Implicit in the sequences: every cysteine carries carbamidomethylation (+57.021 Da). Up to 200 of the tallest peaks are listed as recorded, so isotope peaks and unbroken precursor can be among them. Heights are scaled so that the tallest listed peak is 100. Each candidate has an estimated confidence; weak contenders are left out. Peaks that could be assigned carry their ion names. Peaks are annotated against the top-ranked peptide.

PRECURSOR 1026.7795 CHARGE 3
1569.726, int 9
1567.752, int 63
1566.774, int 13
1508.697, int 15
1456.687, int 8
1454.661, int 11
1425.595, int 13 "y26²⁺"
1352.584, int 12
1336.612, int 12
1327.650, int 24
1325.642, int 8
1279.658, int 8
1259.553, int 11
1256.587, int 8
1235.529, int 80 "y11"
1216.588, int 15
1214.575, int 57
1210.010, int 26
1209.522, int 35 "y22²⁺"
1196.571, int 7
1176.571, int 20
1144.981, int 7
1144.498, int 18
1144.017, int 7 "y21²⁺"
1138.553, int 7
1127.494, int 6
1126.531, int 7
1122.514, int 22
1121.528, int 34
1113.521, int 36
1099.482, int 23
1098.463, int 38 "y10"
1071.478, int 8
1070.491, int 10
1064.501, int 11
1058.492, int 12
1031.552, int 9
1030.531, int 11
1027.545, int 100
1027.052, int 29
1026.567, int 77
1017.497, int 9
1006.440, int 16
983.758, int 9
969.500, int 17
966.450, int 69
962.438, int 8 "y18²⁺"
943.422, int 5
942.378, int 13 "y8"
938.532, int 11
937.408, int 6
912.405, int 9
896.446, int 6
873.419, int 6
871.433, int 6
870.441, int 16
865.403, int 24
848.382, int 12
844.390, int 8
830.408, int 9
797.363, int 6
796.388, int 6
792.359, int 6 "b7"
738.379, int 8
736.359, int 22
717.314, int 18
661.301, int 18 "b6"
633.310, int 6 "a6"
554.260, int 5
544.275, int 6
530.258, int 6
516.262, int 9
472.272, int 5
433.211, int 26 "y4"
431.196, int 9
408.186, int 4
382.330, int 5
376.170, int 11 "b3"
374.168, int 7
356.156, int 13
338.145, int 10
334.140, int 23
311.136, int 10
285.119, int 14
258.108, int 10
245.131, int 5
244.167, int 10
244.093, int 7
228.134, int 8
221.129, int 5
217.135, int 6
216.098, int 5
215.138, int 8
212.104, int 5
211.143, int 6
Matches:
#1 MPFGEVMFESTGTSGWVHGVCFSDSGNR (prob. 90%)
Modified residues: only the fixed ones
Precursor error: +2.0 ppm
Bonds covered: 9 of 27
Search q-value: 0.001
Protein: Actin-related protein 2/3 complex subunit (arpc1b, Q7T372)
Position in protein: 189-216
Species: Danio rerio
Order not shown by the fragments: M1-P2, G4-V6, F8-S10, T11-V17, G19-V20, C21-D24, S25-R28

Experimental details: The sample was prepared from Danio rerio. Sample details: material: regenerating mandible tissue. Cleavage enzyme: trypsin. The instrument was Q Exactive HF. Processing: isotope clusters collapsed and converted to charge 1; other peaks left as measured.